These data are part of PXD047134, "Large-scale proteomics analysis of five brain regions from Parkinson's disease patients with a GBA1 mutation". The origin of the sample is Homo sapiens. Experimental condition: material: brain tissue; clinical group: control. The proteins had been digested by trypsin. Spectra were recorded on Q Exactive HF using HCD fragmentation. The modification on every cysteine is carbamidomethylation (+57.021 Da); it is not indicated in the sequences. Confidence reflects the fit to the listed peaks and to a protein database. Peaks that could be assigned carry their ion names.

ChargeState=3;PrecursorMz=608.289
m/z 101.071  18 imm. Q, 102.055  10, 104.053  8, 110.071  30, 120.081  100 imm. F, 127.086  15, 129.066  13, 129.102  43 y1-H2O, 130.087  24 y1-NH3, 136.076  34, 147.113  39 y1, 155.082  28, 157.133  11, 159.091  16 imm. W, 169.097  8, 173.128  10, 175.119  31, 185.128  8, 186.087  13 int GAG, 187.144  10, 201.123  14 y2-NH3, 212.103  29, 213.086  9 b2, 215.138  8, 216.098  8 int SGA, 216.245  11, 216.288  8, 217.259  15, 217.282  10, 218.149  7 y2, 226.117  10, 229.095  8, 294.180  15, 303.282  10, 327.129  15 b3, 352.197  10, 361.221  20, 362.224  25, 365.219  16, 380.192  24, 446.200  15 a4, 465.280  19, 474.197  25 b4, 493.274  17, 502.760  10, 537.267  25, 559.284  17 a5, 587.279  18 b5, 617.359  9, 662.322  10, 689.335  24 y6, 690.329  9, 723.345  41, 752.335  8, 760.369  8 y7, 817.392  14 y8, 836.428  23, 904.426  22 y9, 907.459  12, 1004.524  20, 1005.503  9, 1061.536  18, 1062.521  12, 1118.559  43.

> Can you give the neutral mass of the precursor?
Neutral mass: 1821.845 Da; formula: (m/z − 1.00728) × 3.

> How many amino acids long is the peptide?
Residues: 17.

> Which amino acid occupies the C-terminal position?
Lysine, i.e. K.

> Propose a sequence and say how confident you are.
PDNFIFGQSGAGNNWAK - high

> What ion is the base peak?
The annotation at m/z 120.081 is imm. F, which stands for the immonium ion of phenylalanine.

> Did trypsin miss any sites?
None present.

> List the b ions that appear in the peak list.
b2, b3, b4 and b5.

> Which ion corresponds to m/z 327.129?
Ion b3 is the peak at m/z 327.129: the first 3 residues (PDN), charge 1+.